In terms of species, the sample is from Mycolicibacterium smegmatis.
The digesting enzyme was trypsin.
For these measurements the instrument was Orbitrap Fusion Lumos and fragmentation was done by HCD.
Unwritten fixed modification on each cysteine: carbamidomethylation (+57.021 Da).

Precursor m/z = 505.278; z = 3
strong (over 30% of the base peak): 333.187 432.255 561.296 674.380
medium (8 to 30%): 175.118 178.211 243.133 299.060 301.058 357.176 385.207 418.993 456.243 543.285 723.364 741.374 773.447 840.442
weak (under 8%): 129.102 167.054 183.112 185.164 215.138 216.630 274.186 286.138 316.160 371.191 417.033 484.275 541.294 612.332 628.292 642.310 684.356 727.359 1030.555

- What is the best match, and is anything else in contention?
  VGIDVGAEVLEVSAR (prob. 99%)

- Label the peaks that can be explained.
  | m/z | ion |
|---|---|
| 129.102 | a2 |
| 175.118 | y1 |
| 215.138 | int(LE-CO) |
| 216.630 | y4^2+ |
| 243.133 | int(LE) |
| 286.138 | int(GID) |
| 316.160 | y3-NH3 |
| 333.187 | y3 |
| 357.176 | int(VGAE) |
| 385.207 | b4 |
| 432.255 | y4 |
| 484.275 | b5 |
| 541.294 | b6 |
| 543.285 | y5-H2O |
| 561.296 | y5 |
| 612.332 | b7 |
| 674.380 | y6 |
| 723.364 | b8-H2O |
| 741.374 | b8 |
| 773.447 | y7 |
| 840.442 | b9 |
| 1030.555 | y10 |